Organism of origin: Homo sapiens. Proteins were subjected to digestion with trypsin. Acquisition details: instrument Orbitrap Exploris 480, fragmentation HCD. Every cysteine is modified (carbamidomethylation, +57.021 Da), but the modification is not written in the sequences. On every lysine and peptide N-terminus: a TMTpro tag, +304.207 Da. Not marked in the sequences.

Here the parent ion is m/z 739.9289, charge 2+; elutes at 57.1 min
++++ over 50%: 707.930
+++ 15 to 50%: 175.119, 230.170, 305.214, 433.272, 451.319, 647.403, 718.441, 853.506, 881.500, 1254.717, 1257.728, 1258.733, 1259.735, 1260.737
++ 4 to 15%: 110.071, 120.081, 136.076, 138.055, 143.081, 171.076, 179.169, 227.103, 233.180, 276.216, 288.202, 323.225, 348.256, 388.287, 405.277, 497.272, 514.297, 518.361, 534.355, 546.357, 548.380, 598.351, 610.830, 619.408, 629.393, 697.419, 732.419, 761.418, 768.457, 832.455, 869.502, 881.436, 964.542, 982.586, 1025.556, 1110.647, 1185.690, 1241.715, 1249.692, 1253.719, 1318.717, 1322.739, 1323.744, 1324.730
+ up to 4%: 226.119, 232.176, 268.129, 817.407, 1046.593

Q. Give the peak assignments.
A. {"y1": 451.32, "y2": 598.35, "y3": 761.42, "y4": 832.46, "y6": 1046.59, "b1": 433.27, "b2": 546.36, "b3": 647.40, "b4": 718.44, "b5": 881.50, "y2-CH4SO": 534.36, "y3-CH4SO": 697.42, "y4-CH4SO": 768.46, "y5-CH4SO": 869.50, "y6-CH4SO": 982.59, "b3-H2O": 629.39, "b6-CH4SO": 964.54, "a1": 405.28, "a2": 518.36, "a3": 619.41, "a5": 853.51, "parent-CH4SO++": 707.93, "Imm-Y": 136.08, "whole tag": 305.21}

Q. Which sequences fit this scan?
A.
* QLTAYM[Oxidation]K | confident, 99%

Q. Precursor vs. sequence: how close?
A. Calculation gives m/z 739.9303, hence an error of -1.8 ppm.

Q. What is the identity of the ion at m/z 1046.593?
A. That's y6 at m/z 1046.593, in other words the last 6 residues (LTAYMK), charge 1+.